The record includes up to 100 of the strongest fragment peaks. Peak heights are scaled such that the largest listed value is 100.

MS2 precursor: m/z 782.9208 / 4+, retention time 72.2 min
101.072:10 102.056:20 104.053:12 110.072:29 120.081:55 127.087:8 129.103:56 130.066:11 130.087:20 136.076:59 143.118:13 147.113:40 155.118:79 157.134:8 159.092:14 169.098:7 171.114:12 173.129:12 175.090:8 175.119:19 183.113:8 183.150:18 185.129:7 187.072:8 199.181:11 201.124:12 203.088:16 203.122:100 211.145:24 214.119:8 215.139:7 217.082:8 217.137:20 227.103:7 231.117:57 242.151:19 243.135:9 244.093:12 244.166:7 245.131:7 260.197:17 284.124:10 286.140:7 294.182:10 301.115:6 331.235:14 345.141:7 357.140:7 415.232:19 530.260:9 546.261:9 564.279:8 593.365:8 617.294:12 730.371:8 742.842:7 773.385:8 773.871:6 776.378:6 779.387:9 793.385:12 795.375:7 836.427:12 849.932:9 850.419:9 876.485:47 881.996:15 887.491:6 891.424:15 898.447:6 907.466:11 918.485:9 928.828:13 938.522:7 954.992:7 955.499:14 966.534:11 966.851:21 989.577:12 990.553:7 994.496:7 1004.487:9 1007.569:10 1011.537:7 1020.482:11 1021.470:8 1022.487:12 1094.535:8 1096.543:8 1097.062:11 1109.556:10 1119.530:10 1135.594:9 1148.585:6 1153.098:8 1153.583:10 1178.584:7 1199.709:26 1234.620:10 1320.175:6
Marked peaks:
102.056 imm. E
104.053 imm. M
110.072 imm. H
129.103 y1-H2O
130.087 y1-NH3
136.076 imm. Y
147.113 y1
203.122 a2
231.117 b2
260.197 y2
284.124 int(PAD)
301.115 int(GEN)
331.235 y3
530.260 b5
546.261 int(PADYV)
564.279 int(PTLDH)
593.365 y5
617.294 int(PADYVA)
773.385 b14-H2O++
876.485 y8
881.996 y16++
928.828 y25+++
938.522 y17++
966.534 y26+++
989.577 y9
1199.709 y11
ID: VMIGENVDEKHLPTLDHPIIPADYVAIK with an M+1 precursor
Reliability: 90%
Formula: C142H227N35O42S | Explained intensity: 42%

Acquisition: Material from Homo sapiens was analysed. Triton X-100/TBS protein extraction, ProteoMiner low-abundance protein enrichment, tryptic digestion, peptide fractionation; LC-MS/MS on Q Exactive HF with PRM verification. Conditions of this sample: material: liver tissue; method: LC-MS/MS, Q Exactive HF. The enzyme used for digestion was trypsin. Fragmentation was done with HCD.